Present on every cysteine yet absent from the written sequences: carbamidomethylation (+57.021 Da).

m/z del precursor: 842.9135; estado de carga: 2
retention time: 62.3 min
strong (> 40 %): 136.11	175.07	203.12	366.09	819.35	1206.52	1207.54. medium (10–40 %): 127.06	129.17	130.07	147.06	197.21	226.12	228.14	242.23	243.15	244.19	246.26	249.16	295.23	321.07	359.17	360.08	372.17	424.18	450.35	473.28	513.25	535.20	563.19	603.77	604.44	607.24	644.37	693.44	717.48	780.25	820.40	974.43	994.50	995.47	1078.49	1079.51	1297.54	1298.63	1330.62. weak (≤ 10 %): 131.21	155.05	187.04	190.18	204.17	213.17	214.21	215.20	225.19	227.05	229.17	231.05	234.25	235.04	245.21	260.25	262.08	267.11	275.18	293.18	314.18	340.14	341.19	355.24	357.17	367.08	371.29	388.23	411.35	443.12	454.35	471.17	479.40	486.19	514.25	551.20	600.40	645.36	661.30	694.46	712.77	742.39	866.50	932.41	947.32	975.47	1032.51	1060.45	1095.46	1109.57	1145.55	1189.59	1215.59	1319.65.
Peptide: AMYLPDTLSPADQLK and a sodium ion in place of a proton (+21.982 Da), position not fixed by the fragments (confidence 90%)
Protein: Mitochondrial proton/calcium exchanger protein (LETM1, O95202)
Protein positions: 420-434
Protein's organism: Homo sapiens
Precursor neutral mass: 1683.812 Da
Interpreted peaks: 136.11: immonium Y, 147.06: y1, 175.07: a2, 203.12: b2, 242.23: y2-H2O, 260.25: y2, 366.09: b3, 367.08: b3 13C, 388.23: y3, 603.77: y11 2+, 693.44: y6, 694.46: y6 13C, 780.25: y7, 974.43: b9-H2O, 975.47: b9-H2O 13C, 994.50: y9, 995.47: y9 13C, 1109.57: y10, 1206.52: y11, 1207.54: y11 13C, 1297.54: b12, 1298.63: b12 13C, 1319.65: y12

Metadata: Organism: Homo sapiens. Sample conditions: run type: fraction series; strain: HCCLM3; material: cultured cells; health: hepatocellular carcinoma; medium: DMEM with 10% fetal bovine serum; extract: whole-cell lysate tryptic peptides, high-pH reversed-phase fractionated; fraction: 4. The protease here was trypsin. Instrument and fragmentation method: Q Exactive HF, HCD. Fragment tolerance: 0.5 m/z.